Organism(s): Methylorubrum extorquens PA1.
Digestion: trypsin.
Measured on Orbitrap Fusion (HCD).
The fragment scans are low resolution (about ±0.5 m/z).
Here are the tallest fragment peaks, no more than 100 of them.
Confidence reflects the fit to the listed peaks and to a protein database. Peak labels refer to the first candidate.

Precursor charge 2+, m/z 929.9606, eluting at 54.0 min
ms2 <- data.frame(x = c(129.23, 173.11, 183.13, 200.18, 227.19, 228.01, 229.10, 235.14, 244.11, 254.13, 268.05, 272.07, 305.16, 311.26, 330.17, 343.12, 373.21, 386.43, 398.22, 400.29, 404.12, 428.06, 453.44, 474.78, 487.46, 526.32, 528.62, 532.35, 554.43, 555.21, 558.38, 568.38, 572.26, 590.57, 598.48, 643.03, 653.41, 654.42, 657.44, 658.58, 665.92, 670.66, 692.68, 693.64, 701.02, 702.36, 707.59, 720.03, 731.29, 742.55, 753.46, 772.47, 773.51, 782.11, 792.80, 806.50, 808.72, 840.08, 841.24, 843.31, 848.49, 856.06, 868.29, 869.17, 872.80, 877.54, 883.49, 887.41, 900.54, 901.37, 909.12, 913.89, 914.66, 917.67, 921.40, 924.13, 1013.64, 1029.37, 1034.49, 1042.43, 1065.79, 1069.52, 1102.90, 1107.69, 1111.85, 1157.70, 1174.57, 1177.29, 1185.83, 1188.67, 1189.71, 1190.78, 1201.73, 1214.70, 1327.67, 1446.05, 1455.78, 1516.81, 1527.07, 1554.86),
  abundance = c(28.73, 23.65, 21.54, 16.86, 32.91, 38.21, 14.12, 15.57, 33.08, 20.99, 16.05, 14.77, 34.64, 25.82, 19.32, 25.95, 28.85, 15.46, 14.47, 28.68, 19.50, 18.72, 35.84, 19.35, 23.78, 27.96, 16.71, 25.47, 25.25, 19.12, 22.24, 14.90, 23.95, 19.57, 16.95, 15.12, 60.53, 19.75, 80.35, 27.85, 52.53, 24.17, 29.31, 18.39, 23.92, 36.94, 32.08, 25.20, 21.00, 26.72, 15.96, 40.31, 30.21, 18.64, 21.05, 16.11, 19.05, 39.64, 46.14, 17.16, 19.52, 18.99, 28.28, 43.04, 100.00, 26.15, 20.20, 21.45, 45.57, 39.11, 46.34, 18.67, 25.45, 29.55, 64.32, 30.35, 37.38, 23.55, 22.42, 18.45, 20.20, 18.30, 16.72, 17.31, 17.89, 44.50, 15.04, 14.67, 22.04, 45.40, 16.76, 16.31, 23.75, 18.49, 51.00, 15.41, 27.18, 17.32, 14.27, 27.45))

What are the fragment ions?
173.11 b(2), 200.18 y(2)-H2O, 244.11 b(3), 305.16 y(3), 343.12 b(4), 404.12 y(4), 487.46 y(10)++, 532.35 y(6), 665.92 y(13)++, 702.36 y(8), 808.72 y(16)++, 868.29 b(9)-H2O, 872.80 y(18)++, 921.40 precursor-H2O++, 1042.43 b(10), 1201.73 y(12), 1327.67 b(13), 1455.78 b(15), 1516.81 y(15), 1554.86 b(16)

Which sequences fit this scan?
DGAVADEVERDGIGAVSAK
How sure: 99%

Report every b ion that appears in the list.
b2, b3, b4, b10, b13, b15 and b16.